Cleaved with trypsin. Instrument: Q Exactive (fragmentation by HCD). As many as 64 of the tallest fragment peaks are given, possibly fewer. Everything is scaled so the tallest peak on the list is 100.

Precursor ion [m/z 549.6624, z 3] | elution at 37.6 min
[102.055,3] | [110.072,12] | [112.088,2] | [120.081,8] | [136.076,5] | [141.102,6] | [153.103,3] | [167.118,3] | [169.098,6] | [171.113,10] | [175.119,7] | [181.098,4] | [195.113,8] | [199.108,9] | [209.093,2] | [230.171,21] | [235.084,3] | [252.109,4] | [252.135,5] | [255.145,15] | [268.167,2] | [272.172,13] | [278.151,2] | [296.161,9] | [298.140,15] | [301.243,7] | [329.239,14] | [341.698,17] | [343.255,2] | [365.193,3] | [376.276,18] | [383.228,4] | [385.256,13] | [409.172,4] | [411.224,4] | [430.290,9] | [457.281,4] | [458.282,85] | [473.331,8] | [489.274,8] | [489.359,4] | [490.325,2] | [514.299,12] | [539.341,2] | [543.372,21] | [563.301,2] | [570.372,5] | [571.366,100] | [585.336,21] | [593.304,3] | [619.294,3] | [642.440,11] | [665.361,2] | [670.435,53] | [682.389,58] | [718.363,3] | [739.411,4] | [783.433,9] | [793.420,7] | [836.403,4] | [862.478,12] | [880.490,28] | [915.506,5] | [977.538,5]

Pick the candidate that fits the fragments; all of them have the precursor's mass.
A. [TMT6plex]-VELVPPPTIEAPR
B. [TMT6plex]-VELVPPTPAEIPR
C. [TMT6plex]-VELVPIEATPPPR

The answer is B. b and y ions matched to peaks: 11 for A, 15 for B and 9 for C.

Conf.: 99%
Marked peaks: 571.366 is b3, 458.282 is b2, 682.389 is y6, 670.435 is b4, 880.490 is y8, 543.372 is a3, 585.336 is y5, 230.171 is whole tag, 341.698 is y6++, 255.145 is y2-NH3, 298.140 is int(PAE), 329.239 is b1, 385.256 is y3, 272.172 is y2, 514.299 is y4, 862.478 is y8-H2O, 642.440 is a4, 171.113 is int(PT-CO), 296.161 is int(PPT), 783.433 is y7, 430.290 is a2, 199.108 is int(PT), 489.274 is y9++, 195.113 is int(PP), 175.119 is y1, 301.243 is a1, 141.102 is int(PA-CO), 169.098 is int(PA), 977.538 is y9, 181.098 is int(PT-H2O), 411.224 is int(PAEI), 167.118 is int(PP-CO), 102.055 is Imm-E, 665.361 is y6-NH3, 278.151 is int(PPT-H2O), 112.088 is Imm-R-NH3